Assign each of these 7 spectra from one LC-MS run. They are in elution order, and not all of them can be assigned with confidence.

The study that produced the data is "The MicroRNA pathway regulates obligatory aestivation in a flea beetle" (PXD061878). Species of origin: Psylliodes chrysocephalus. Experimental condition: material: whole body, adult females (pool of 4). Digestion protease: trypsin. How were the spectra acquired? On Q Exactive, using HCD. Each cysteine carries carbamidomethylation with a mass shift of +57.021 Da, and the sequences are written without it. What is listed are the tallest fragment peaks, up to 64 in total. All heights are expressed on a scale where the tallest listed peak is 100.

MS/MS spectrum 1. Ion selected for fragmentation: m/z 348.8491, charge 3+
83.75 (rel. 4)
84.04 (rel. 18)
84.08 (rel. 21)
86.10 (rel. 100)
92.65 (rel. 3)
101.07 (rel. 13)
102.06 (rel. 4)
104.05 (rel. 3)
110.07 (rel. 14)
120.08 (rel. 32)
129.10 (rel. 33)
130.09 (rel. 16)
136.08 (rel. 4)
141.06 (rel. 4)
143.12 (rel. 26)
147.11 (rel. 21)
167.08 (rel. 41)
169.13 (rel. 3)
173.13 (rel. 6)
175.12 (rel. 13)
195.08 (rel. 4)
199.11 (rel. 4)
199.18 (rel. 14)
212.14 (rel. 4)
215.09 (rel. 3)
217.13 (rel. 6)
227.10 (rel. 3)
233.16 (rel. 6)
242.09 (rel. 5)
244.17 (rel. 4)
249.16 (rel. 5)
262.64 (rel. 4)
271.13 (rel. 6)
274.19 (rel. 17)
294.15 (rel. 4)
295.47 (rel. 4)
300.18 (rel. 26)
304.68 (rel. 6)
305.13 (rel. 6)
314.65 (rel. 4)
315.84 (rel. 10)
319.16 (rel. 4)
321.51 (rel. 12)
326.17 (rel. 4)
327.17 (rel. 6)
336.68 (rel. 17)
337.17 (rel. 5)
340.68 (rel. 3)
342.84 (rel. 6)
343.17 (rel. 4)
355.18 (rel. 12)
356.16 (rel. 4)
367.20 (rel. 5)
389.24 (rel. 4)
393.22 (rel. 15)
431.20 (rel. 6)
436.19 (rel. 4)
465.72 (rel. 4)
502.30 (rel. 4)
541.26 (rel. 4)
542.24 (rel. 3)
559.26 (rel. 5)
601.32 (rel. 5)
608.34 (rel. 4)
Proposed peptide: unassigned

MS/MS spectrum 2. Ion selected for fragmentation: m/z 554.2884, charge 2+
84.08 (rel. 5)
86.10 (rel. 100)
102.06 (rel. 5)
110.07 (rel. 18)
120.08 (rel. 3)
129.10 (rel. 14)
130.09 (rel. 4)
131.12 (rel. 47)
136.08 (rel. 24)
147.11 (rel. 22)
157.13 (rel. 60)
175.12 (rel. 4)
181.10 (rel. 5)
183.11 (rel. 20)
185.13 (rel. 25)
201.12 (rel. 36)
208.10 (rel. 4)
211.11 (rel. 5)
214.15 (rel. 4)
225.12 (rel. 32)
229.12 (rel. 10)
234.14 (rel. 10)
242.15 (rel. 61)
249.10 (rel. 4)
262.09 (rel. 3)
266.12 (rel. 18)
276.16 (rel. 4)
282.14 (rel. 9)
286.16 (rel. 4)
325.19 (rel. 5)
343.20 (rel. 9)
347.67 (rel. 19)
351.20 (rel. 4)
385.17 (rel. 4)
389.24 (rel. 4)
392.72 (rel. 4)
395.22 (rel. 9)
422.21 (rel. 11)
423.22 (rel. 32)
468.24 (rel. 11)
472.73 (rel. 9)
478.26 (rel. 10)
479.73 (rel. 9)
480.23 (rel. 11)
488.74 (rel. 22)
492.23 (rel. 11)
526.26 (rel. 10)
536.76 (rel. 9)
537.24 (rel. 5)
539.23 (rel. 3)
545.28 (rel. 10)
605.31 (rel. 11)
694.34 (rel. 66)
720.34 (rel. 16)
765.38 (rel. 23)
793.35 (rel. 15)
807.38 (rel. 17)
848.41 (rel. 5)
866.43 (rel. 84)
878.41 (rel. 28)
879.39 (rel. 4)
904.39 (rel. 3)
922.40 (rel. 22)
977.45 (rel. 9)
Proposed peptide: LQTAPEGTYK (probable, 90%)
Calculated mass: 1106.5608 Da; Order taken from the database: L1-Q2, P5-E6, G7-Y9
Fragment assignments:
84.08 (rel. 5) (imm. K-NH3)
86.10 (rel. 100) (imm. L/I)
102.06 (rel. 5) (imm. E)
110.07 (rel. 18) (?)
120.08 (rel. 3) (?)
129.10 (rel. 14) (y_1-H2O)
130.09 (rel. 4) (y_1-NH3)
131.12 (rel. 47) (?)
136.08 (rel. 24) (imm. Y)
147.11 (rel. 22) (y_1)
157.13 (rel. 60) (?)
175.12 (rel. 4) (?)
181.10 (rel. 5) (?)
183.11 (rel. 20) (?)
185.13 (rel. 25) (?)
201.12 (rel. 36) (?)
208.10 (rel. 4) (?)
211.11 (rel. 5) (?)
214.15 (rel. 4) (a_2)
225.12 (rel. 32) (b_2-NH3)
229.12 (rel. 10) (?)
234.14 (rel. 10) (?)
242.15 (rel. 61) (b_2)
249.10 (rel. 4) (?)
262.09 (rel. 3) (?)
266.12 (rel. 18) (?)
276.16 (rel. 4) (?)
282.14 (rel. 9) (?)
286.16 (rel. 4) (?)
325.19 (rel. 5) (b_3-H2O)
343.20 (rel. 9) (b_3)
347.67 (rel. 19) (y_6^2)
351.20 (rel. 4) (?)
385.17 (rel. 4) (PEGT internal)
389.24 (rel. 4) (?)
392.72 (rel. 4) (?)
395.22 (rel. 9) (?)
422.21 (rel. 11) (?)
423.22 (rel. 32) (?)
468.24 (rel. 11) (y_4)
472.73 (rel. 9) (?)
478.26 (rel. 10) (?)
479.73 (rel. 9) (?)
480.23 (rel. 11) (?)
488.74 (rel. 22) (y_9-H2O^2)
492.23 (rel. 11) (?)
526.26 (rel. 10) (?)
536.76 (rel. 9) (?)
537.24 (rel. 5) (?)
539.23 (rel. 3) (?)
545.28 (rel. 10) (parent-H2O^2)
605.31 (rel. 11) (?)
694.34 (rel. 66) (y_6)
720.34 (rel. 16) (?)
765.38 (rel. 23) (y_7)
793.35 (rel. 15) (?)
807.38 (rel. 17) (?)
848.41 (rel. 5) (y_8-H2O)
866.43 (rel. 84) (y_8)
878.41 (rel. 28) (?)
879.39 (rel. 4) (?)
904.39 (rel. 3) (?)
922.40 (rel. 22) (?)
977.45 (rel. 9) (y_9-NH3)

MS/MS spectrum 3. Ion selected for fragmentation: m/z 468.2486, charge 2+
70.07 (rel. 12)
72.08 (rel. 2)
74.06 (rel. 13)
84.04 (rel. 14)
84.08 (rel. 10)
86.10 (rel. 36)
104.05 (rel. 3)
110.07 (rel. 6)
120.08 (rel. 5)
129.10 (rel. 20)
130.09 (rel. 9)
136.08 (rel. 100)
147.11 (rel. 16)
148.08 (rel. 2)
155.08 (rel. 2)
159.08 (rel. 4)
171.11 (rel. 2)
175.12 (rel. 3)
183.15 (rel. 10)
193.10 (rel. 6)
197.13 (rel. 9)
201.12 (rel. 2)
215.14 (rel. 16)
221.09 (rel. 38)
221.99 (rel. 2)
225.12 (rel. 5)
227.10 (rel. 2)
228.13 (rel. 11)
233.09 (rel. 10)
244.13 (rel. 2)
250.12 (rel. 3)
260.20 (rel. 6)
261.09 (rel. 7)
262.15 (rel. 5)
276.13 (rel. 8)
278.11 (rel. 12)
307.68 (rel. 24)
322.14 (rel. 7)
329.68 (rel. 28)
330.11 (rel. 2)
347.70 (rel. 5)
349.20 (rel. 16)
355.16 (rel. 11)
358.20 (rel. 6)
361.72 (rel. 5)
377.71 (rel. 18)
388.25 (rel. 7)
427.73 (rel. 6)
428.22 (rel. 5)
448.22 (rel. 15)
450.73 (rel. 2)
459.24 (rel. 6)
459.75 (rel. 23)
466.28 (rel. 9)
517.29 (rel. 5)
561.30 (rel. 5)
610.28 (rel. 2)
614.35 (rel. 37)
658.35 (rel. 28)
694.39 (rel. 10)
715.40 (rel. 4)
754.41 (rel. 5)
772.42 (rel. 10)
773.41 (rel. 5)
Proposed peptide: YGTPEQLK (probable, 90%)
Calculated mass: 934.4760 Da; Order taken from the database: none
Fragment assignments:
70.07 (rel. 12) (imm. P)
72.08 (rel. 2) (?)
74.06 (rel. 13) (imm. T)
84.04 (rel. 14) (imm. E-H2O)
84.08 (rel. 10) (imm. K-NH3)
86.10 (rel. 36) (imm. L/I)
104.05 (rel. 3) (?)
110.07 (rel. 6) (?)
120.08 (rel. 5) (?)
129.10 (rel. 20) (y_1-H2O)
130.09 (rel. 9) (y_1-NH3)
136.08 (rel. 100) (imm. Y)
147.11 (rel. 16) (y_1)
148.08 (rel. 2) (?)
155.08 (rel. 2) (?)
159.08 (rel. 4) (GT internal)
171.11 (rel. 2) (?)
175.12 (rel. 3) (?)
183.15 (rel. 10) (?)
193.10 (rel. 6) (a_2)
197.13 (rel. 9) (?)
201.12 (rel. 2) (?)
215.14 (rel. 16) (?)
221.09 (rel. 38) (b_2)
221.99 (rel. 2) (?)
225.12 (rel. 5) (?)
227.10 (rel. 2) (PE internal)
228.13 (rel. 11) (?)
233.09 (rel. 10) (?)
244.13 (rel. 2) (?)
250.12 (rel. 3) (?)
260.20 (rel. 6) (y_2)
261.09 (rel. 7) (?)
262.15 (rel. 5) (?)
276.13 (rel. 8) (?)
278.11 (rel. 12) (?)
307.68 (rel. 24) (y_5^2)
322.14 (rel. 7) (b_3)
329.68 (rel. 28) (?)
330.11 (rel. 2) (?)
347.70 (rel. 5) (?)
349.20 (rel. 16) (y_6-H2O^2)
355.16 (rel. 11) (PEQ internal)
358.20 (rel. 6) (y_6^2)
361.72 (rel. 5) (?)
377.71 (rel. 18) (y_7-H2O^2)
388.25 (rel. 7) (y_3)
427.73 (rel. 6) (?)
428.22 (rel. 5) (?)
448.22 (rel. 15) (?)
450.73 (rel. 2) (?)
459.24 (rel. 6) (parent-H2O^2)
459.75 (rel. 23) (?)
466.28 (rel. 9) (?)
517.29 (rel. 5) (y_4)
561.30 (rel. 5) (?)
610.28 (rel. 2) (?)
614.35 (rel. 37) (y_5)
658.35 (rel. 28) (?)
694.39 (rel. 10) (?)
715.40 (rel. 4) (y_6)
754.41 (rel. 5) (y_7-H2O)
772.42 (rel. 10) (y_7)
773.41 (rel. 5) (?)

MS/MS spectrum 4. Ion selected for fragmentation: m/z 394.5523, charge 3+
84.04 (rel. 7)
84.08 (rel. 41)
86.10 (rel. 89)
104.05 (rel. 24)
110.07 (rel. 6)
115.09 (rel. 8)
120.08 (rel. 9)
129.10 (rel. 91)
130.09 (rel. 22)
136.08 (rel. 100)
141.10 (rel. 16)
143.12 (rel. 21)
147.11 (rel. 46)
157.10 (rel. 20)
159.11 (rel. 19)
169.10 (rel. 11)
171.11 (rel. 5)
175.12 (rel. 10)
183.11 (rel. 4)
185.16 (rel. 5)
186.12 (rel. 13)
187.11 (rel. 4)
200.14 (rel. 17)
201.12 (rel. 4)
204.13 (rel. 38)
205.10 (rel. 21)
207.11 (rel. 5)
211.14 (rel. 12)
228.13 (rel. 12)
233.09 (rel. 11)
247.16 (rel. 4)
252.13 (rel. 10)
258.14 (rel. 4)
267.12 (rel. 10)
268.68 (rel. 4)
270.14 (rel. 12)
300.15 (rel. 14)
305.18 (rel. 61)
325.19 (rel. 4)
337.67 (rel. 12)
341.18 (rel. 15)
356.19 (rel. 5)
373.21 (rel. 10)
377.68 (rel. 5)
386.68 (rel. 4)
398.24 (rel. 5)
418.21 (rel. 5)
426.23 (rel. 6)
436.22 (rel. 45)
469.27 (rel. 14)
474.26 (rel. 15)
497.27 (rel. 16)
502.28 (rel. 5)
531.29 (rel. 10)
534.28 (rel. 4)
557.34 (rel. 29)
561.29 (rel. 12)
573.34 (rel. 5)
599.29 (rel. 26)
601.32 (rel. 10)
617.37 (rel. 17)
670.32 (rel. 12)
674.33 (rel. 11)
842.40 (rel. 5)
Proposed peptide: no reliable match

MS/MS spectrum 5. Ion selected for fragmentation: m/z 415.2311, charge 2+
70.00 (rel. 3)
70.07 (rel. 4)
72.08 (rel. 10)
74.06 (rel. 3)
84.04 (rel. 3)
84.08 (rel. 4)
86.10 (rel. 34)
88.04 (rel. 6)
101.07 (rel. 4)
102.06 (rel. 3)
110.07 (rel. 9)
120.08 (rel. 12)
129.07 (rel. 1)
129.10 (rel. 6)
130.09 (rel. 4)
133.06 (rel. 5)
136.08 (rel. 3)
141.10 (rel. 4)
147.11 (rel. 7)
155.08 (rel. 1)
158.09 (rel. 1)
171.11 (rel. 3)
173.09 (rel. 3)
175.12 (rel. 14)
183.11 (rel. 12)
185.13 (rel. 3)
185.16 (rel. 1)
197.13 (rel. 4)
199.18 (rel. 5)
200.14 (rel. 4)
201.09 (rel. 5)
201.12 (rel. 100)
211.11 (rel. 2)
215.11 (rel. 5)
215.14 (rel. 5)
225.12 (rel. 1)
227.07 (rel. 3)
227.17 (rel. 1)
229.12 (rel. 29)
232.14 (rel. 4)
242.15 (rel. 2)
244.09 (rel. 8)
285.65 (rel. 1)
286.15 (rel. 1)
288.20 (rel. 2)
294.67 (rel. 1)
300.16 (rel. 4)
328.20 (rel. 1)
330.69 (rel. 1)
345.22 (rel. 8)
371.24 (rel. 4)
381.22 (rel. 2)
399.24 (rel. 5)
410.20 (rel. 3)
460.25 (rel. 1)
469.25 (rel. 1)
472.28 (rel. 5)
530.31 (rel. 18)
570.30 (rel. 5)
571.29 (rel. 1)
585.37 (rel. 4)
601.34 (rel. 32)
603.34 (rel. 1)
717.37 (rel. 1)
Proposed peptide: DLAGQGIR (favoured, 65%); anything else (outside chance, 35%)
Fragment assignments:
70.00 (rel. 3) (?)
70.07 (rel. 4) (?)
72.08 (rel. 10) (?)
74.06 (rel. 3) (?)
84.04 (rel. 3) (imm. Q-NH3)
84.08 (rel. 4) (?)
86.10 (rel. 34) (imm. L/I)
88.04 (rel. 6) (a_1)
101.07 (rel. 4) (imm. Q)
102.06 (rel. 3) (?)
110.07 (rel. 9) (?)
120.08 (rel. 12) (?)
129.07 (rel. 1) (AG internal)
129.10 (rel. 6) (?)
130.09 (rel. 4) (?)
133.06 (rel. 5) (?)
136.08 (rel. 3) (?)
141.10 (rel. 4) (?)
147.11 (rel. 7) (?)
155.08 (rel. 1) (?)
158.09 (rel. 1) (y_1-NH3)
171.11 (rel. 3) (GI internal)
173.09 (rel. 3) (?)
175.12 (rel. 14) (y_1)
183.11 (rel. 12) (?)
185.13 (rel. 3) (LA internal)
185.16 (rel. 1) (?)
197.13 (rel. 4) (?)
199.18 (rel. 5) (?)
200.14 (rel. 4) (?)
201.09 (rel. 5) (?)
201.12 (rel. 100) (a_2)
211.11 (rel. 2) (b_2-H2O)
215.11 (rel. 5) (?)
215.14 (rel. 5) (?)
225.12 (rel. 1) (?)
227.07 (rel. 3) (?)
227.17 (rel. 1) (?)
229.12 (rel. 29) (b_2)
232.14 (rel. 4) (?)
242.15 (rel. 2) (LAG internal)
244.09 (rel. 8) (?)
285.65 (rel. 1) (?)
286.15 (rel. 1) (?)
288.20 (rel. 2) (y_2)
294.67 (rel. 1) (?)
300.16 (rel. 4) (b_3)
328.20 (rel. 1) (y_3-NH3)
330.69 (rel. 1) (?)
345.22 (rel. 8) (y_3)
371.24 (rel. 4) (?)
381.22 (rel. 2) (?)
399.24 (rel. 5) (?)
410.20 (rel. 3) (?)
460.25 (rel. 1) (?)
469.25 (rel. 1) (?)
472.28 (rel. 5) (?)
530.31 (rel. 18) (y_5)
570.30 (rel. 5) (?)
571.29 (rel. 1) (?)
585.37 (rel. 4) (?)
601.34 (rel. 32) (y_6)
603.34 (rel. 1) (?)
717.37 (rel. 1) (?)

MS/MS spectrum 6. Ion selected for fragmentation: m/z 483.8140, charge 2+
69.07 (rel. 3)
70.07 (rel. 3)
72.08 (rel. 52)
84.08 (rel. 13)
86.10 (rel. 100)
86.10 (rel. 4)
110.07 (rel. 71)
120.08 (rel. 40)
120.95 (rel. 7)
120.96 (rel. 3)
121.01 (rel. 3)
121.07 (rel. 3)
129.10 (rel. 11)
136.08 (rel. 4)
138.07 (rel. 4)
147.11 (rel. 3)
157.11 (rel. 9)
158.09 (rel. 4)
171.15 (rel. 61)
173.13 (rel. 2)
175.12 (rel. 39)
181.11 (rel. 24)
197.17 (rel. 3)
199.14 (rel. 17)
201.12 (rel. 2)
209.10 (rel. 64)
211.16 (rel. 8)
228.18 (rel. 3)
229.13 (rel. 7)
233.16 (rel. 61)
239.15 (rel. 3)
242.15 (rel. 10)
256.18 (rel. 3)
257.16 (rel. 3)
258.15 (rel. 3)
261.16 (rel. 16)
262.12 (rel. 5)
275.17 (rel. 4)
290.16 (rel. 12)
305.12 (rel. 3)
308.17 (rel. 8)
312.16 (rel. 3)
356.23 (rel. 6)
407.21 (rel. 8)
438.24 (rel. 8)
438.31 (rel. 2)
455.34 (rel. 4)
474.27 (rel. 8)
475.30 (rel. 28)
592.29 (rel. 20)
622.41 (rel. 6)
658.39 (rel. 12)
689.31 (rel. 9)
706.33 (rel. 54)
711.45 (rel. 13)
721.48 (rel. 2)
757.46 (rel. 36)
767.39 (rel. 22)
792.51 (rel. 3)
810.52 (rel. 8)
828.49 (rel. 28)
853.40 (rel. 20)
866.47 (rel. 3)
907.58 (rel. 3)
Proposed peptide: RVPIGVVAR (favoured, 80%); anything else (outside chance, 20%)
Fragment assignments:
69.07 (rel. 3) (?)
70.07 (rel. 3) (imm. P)
72.08 (rel. 52) (imm. V)
84.08 (rel. 13) (?)
86.10 (rel. 100) (imm. L/I)
86.10 (rel. 4) (?)
110.07 (rel. 71) (?)
120.08 (rel. 40) (?)
120.95 (rel. 7) (?)
120.96 (rel. 3) (?)
121.01 (rel. 3) (?)
121.07 (rel. 3) (?)
129.10 (rel. 11) (?)
136.08 (rel. 4) (?)
138.07 (rel. 4) (?)
147.11 (rel. 3) (?)
157.11 (rel. 9) (y_1-H2O)
158.09 (rel. 4) (y_1-NH3)
171.15 (rel. 61) (?)
173.13 (rel. 2) (?)
175.12 (rel. 39) (y_1)
181.11 (rel. 24) (?)
197.17 (rel. 3) (?)
199.14 (rel. 17) (?)
201.12 (rel. 2) (?)
209.10 (rel. 64) (?)
211.16 (rel. 8) (?)
228.18 (rel. 3) (a_2)
229.13 (rel. 7) (y_2-NH3)
233.16 (rel. 61) (?)
239.15 (rel. 3) (b_2-NH3)
242.15 (rel. 10) (?)
256.18 (rel. 3) (b_2)
257.16 (rel. 3) (?)
258.15 (rel. 3) (?)
261.16 (rel. 16) (?)
262.12 (rel. 5) (?)
275.17 (rel. 4) (?)
290.16 (rel. 12) (?)
305.12 (rel. 3) (?)
308.17 (rel. 8) (?)
312.16 (rel. 3) (?)
356.23 (rel. 6) (y_7^2)
407.21 (rel. 8) (?)
438.24 (rel. 8) (?)
438.31 (rel. 2) (?)
455.34 (rel. 4) (?)
474.27 (rel. 8) (?)
475.30 (rel. 28) (parent-NH3^2)
592.29 (rel. 20) (?)
622.41 (rel. 6) (b_6)
658.39 (rel. 12) (?)
689.31 (rel. 9) (?)
706.33 (rel. 54) (?)
711.45 (rel. 13) (y_7)
721.48 (rel. 2) (b_7)
757.46 (rel. 36) (?)
767.39 (rel. 22) (?)
792.51 (rel. 3) (b_8)
810.52 (rel. 8) (y_8)
828.49 (rel. 28) (?)
853.40 (rel. 20) (?)
866.47 (rel. 3) (?)
907.58 (rel. 3) (?)

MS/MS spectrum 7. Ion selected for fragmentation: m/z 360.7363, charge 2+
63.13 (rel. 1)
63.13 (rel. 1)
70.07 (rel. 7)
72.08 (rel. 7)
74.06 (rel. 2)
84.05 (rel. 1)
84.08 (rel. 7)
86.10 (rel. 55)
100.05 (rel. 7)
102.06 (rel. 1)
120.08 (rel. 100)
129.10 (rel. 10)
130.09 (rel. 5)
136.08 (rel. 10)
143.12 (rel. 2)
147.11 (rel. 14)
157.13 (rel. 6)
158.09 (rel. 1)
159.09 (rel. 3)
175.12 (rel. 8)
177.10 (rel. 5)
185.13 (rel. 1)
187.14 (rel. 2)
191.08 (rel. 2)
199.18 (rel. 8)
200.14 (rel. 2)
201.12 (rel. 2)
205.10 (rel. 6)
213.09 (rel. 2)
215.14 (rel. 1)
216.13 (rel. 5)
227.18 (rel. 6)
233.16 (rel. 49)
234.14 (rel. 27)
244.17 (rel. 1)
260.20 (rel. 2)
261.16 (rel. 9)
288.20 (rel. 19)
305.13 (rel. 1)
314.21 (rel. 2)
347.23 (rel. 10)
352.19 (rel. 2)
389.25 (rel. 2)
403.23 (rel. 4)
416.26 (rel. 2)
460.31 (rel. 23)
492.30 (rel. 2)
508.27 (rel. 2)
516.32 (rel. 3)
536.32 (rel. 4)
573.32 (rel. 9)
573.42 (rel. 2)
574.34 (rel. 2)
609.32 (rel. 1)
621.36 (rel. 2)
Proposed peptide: unknown